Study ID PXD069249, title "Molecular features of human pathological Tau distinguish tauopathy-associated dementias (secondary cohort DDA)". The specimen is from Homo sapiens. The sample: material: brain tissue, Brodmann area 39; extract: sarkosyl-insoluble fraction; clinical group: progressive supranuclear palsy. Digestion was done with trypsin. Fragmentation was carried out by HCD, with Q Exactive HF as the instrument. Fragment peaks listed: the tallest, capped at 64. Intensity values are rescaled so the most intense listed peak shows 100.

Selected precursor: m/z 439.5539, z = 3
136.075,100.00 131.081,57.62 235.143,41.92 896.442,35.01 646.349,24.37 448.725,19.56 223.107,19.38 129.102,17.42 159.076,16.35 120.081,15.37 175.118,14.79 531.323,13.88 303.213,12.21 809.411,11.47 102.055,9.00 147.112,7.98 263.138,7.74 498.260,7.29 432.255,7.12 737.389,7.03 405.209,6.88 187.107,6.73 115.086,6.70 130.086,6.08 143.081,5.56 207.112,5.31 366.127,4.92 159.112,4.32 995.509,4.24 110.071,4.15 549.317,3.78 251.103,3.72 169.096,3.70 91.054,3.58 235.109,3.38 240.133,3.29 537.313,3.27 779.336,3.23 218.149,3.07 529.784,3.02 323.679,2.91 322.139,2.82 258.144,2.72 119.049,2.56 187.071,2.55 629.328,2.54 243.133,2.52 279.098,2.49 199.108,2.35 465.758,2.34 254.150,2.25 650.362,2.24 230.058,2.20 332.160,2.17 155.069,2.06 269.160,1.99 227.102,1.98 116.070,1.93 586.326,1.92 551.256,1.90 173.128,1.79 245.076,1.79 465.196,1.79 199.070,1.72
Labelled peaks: 175.12 -> y1; 303.21 -> y2; 432.26 -> y3; 531.32 -> y4; 646.35 -> y5; 323.68 -> y5++; 809.41 -> y6; 405.21 -> y6++; 896.44 -> y7; 448.73 -> y7++; 995.51 -> y8; 498.26 -> y8++; 159.08 -> b2; 322.14 -> b3; 629.33 -> y5-NH3; 131.08 -> a2; 159.11 -> int VS-CO; 169.10 -> int VS-H2O; 187.11 -> int VS; 207.11 -> int AY-CO; 223.11 -> int SY-CO; 235.11 -> int AY; 235.14 -> int YV-CO; 251.10 -> int SY; 258.14 -> int Q[+0.9840]K; 263.14 -> int YV; 279.10 -> int YD; 366.13 -> int SYD; 465.20 -> int VSYD; 136.08 -> imm Y
Proposed peptide: SAYVSYDVQ[+0.9840]KR
ID confidence: near certain, 99%
Could also be: none found
Monoisotopic mass: 1315.6408 Da | Cleavages seen: 9 of 10 | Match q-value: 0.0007 | Source protein: Transmembrane protein 106B (TMEM106B, Q9NUM4) | Location: 130-140 | Protein's organism: Homo sapiens | Residues the ladder does not order: S1-A2